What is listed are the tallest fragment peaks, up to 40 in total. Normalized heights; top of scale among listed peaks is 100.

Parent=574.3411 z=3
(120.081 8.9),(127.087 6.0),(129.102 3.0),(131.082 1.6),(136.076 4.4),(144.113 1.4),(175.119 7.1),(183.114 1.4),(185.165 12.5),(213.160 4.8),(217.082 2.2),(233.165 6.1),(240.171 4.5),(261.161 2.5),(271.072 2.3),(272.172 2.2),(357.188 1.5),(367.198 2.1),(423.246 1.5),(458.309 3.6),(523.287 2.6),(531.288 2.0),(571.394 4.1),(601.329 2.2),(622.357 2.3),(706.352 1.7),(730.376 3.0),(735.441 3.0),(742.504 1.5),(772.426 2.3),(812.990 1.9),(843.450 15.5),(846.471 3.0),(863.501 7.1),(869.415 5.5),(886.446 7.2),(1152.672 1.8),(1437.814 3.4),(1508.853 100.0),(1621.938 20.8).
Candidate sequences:
1. VLAERPQGEAVLLAVR, high
Mods: none; Precursor error: +1.1 ppm; Cleavages seen: 7 of 15; Neutral mass: 1720.001 Da
Identified fragments:
175.119 → y1
458.309 → y4
571.394 → y5
1152.672 → y11
1437.814 → y13
1508.853 → y14
1621.938 → y15
213.160 → b2
185.165 → a2
357.188 → int AER

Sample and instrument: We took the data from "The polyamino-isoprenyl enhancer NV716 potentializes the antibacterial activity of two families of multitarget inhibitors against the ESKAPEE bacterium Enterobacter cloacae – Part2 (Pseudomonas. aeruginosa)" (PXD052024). Organism of origin: Pseudomonas aeruginosa BWHPSA046. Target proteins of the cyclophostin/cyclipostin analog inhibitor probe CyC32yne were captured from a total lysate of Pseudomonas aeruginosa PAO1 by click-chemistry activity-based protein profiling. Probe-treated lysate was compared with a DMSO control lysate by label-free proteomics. Digest: trypsin. Instrument used: Q Exactive Plus. Processing: isotope clusters collapsed and converted to charge 1; other peaks left as measured.